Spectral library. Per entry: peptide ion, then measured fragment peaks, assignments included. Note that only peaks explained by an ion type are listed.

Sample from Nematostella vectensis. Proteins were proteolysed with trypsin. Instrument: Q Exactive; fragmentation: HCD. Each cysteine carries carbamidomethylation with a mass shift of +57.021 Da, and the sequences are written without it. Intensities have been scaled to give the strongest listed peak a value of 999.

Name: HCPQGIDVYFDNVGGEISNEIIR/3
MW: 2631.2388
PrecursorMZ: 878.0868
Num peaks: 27
244.092 69 internal-GGE
288.203 69 y_2
298.096 197 b_2
377.145 74 internal-FDN
401.286 62 y_3
426.167 73 internal-YFD
454.207 59 b_8 2+
511.252 61 internal-PQGID
523.205 75 b_4
600.264 137 b_10-H2O 2+
644.370 75 y_5
693.314 170 b_6
731.407 338 y_6
773.345 80 b_13 2+
808.340 193 b_7
844.490 212 y_7
907.408 333 b_8
973.528 82 y_8
1030.550 208 y_9
1070.464 267 b_9
1087.573 999 y_10
1186.648 94 y_11
1217.556 87 b_10
1300.668 73 y_12
1332.560 57 b_11
1415.712 58 y_13
1446.613 84 b_12
Posterior probability: 0.99

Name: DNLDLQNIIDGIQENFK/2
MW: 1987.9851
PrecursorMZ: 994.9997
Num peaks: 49
147.113 77 y_1
200.139 55 internal-NL-CO
201.124 74 internal-LD-CO
202.082 67 a_2
212.066 81 b_2-H2O
213.051 83 b_2-NH3
228.135 105 internal-NL
229.118 105 internal-LD
230.077 887 b_2
242.150 87 internal-LQ
243.109 66 internal-QN
294.181 135 y_2
315.166 62 a_3
326.134 78 b_3-NH3
343.161 274 b_3
356.193 141 internal-LQN
357.176 58 internal-DLQ
391.200 64 y_3-NH3
408.225 277 y_3
440.176 71 b_4-H2O
441.161 214 b_4-NH3
458.188 602 b_4
471.218 64 internal-DLQN
537.268 242 y_4
554.246 139 b_5-NH3
571.273 254 b_5
647.317 97 y_5-H2O
648.301 203 y_5-NH3
665.326 409 y_5
681.319 69 b_6-H2O
682.307 100 b_6-NH3
699.331 105 b_6
778.402 62 y_6
796.348 155 b_7-NH3
813.372 125 b_7
835.430 659 y_7
909.430 152 b_8-NH3
926.457 227 b_8
933.428 58 y_8-NH3
950.457 707 y_8
1046.518 65 y_9-NH3
1063.541 999 y_9
1176.625 284 y_10
1273.636 75 y_11-NH3
1290.669 543 y_11
1401.703 247 y_12-NH3
1418.727 205 y_12
1531.807 87 y_13
1646.839 110 y_14
Posterior probability: 0.99

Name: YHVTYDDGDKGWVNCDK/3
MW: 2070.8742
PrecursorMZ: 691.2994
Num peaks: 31
147.113 124 y_1
159.092 22 imm(W)
173.129 84 internal-VT-CO
201.123 81 internal-VT
237.125 82 internal-TY-CO
244.130 38 y_2-H2O
262.140 98 y_2
265.118 25 internal-TY
273.135 223 a_2
301.129 999 b_2
400.198 319 b_3
422.171 140 y_3
501.247 44 b_4
503.743 41 y_8 2+
519.190 22 y_4-NH3
536.214 206 y_4
589.768 70 y_10 2+
590.272 72 y_10 2+ iso1
635.283 159 y_5
647.280 100 y_11 2+
685.631 25 parent-NH3 3+
704.798 64 y_12 2+
786.324 92 y_13 2+
821.366 72 y_6
836.849 256 y_14 2+
877.380 51 y_15-H2O 2+
878.380 364 y_7
886.382 287 y_15 2+
894.373 25 b_7
1006.472 42 y_8
1178.532 42 y_10
Posterior probability: 0.99